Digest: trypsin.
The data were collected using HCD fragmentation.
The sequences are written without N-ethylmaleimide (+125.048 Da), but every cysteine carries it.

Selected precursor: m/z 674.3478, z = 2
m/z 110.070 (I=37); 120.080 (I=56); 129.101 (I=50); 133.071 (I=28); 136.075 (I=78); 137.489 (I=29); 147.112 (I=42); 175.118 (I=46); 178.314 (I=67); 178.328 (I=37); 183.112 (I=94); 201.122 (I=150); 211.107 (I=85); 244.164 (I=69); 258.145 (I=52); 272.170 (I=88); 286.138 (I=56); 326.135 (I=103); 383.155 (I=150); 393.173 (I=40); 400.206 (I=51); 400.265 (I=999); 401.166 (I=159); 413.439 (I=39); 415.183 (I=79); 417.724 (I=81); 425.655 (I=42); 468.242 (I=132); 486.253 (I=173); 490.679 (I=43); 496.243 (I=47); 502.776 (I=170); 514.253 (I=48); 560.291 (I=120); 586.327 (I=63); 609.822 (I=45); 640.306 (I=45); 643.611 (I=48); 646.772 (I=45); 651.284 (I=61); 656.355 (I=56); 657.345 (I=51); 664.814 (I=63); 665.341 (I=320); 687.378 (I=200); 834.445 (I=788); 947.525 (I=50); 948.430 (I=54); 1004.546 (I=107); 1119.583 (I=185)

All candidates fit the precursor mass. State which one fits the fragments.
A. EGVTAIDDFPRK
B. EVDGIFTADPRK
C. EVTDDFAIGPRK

B.

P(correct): 99%
Matched peaks:
- 120.080: imm F
- 129.101: y1-H2O
- 147.112: y1
- 201.122: a2
- 211.107: b2-H2O
- 286.138: DGI internal
- 326.135: b3-H2O
- 383.155: b4-H2O
- 400.265: y3
- 401.166: b4
- 417.724: y7++
- 486.253: a5
- 496.243: b5-H2O
- 502.776: y9++
- 514.253: b5
- 560.291: y10++
- 586.327: y5
- 609.822: y11++
- 665.341: p-H2O++
- 687.378: y6
- 834.445: y7
- 947.525: y8
- 948.430: b9
- 1004.546: y9
- 1119.583: y10